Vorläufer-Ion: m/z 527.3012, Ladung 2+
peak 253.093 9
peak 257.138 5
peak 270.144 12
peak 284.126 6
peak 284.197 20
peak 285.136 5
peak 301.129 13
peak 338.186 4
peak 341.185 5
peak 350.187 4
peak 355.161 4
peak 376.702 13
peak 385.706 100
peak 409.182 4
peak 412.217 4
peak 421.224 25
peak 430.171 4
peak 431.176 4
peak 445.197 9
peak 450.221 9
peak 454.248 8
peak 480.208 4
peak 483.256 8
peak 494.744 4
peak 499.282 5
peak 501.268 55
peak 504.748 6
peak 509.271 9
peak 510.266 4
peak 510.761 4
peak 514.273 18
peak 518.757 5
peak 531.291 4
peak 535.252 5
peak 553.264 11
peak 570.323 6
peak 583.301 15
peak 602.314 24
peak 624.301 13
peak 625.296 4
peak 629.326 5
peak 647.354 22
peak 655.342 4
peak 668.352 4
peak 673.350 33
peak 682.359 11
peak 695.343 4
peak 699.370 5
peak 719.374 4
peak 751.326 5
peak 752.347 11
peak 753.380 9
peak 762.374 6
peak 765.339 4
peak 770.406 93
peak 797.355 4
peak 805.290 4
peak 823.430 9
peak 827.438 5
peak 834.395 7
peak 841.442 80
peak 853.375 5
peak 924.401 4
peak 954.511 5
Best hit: VIAPATPADAK (99%)
Modified residues: none
Molecular formula: C47H80N12O15
Monoisotopic mass: 1052.5866 Da
Precursor error: +1.2 ppm
Share of listed intensity explained: 63%
Backbone bonds with an ion: 5 of 10
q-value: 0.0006
Source protein: Pyruvate dehydrogenase complex, E1 component, pyruvate dehydrogenase, beta subunit (pdhB, Q1D8Y7)
Measured neutral mass: 1052.588 Da
Stretches of unproven order: V1-I2, P7-K11
Ion assignments:
y5 501.268
y6 602.314
y7 673.350
y8 770.406
y8^2+ 385.706
y9 841.442
y9^2+ 421.224
b3 284.197
y5-H2O 483.256
y7-H2O 655.342
y8-NH3 753.380
y8-H2O^2+ 376.702
y9-H2O 823.430
y9-H2O^2+ 412.217
internal PAT 270.144
internal PAD 284.126
internal APAT 341.185
internal PADA 355.161
internal PATPAD 553.264

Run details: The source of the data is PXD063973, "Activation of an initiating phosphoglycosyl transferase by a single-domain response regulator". The specimen is from Myxococcus xanthus DK 1622. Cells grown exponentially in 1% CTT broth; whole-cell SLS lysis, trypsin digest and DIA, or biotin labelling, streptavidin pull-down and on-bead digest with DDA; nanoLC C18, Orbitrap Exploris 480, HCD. Conditions of this sample: strain: DK1622 background; material: cells. Digestion enzyme: trypsin. Which instrument and fragmentation? Orbitrap Exploris 480 and HCD.